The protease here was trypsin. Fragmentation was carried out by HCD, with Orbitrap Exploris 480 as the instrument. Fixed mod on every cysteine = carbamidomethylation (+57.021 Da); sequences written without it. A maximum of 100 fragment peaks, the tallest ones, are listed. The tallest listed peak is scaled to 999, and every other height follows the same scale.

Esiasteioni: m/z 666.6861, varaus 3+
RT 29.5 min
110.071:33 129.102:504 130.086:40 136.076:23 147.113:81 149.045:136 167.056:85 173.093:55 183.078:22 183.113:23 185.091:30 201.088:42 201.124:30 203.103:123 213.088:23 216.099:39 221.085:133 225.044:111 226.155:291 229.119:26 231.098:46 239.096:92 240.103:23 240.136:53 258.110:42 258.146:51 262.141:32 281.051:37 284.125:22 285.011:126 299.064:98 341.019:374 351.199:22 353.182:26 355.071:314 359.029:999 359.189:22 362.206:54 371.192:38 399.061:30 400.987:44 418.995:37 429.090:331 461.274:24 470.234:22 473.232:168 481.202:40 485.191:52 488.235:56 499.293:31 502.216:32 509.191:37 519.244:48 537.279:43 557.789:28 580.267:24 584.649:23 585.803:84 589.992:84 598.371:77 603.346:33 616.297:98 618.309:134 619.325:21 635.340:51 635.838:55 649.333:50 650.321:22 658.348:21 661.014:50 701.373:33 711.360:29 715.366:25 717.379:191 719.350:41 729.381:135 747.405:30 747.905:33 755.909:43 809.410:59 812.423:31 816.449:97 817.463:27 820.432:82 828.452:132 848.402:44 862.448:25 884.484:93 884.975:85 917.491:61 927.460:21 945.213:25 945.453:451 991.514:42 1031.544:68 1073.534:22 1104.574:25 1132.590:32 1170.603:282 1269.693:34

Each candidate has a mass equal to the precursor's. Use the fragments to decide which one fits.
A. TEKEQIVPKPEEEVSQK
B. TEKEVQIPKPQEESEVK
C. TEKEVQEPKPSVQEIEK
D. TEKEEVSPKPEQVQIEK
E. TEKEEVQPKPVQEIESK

Answer: A
Matches among the b and y ions: 23 for A, 17 for B, 8 for C, 7 for D and 7 for E.

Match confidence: 99%
Assignments: [(147.11, "y1 +K"), (362.21, "y3 +SQ"), (461.27, "y4 +V"), (719.35, "y6 +EE"), (848.40, "y7 +E"), (945.45, "y8 +P"), (473.23, "y8²⁺"), (1073.53, "y9 +K"), (537.28, "y9²⁺"), (1170.60, "y10 +P"), (585.80, "y10²⁺"), (1269.69, "y11 +V"), (635.34, "y11²⁺"), (755.91, "y13²⁺ +QI"), (820.43, "y14²⁺ +E"), (884.48, "y15²⁺ +K"), (589.99, "y15³⁺"), (231.10, "b2 +TE"), (359.19, "b3 +K"), (488.24, "b4 +E"), (616.30, "b5 +Q"), (729.38, "b6 +I"), (828.45, "b7 +V"), (862.45, "b15²⁺"), (129.10, "y1-H2O"), (130.09, "y1-NH3"), (258.15, "y2-NH3"), (173.09, "y3-NH3²⁺"), (747.41, "y13-NH3²⁺"), (213.09, "b2-H2O"), (711.36, "b6-H2O"), (203.10, "a2"), (661.01, "prec-NH3³⁺"), (353.18, "internal EQI-H2O"), (371.19, "internal EQI"), (485.19, "internal PEEE"), (499.29, "internal KEQI"), (635.84, "y11²⁺ isotope"), (747.91, "y13-NH3²⁺ isotope")]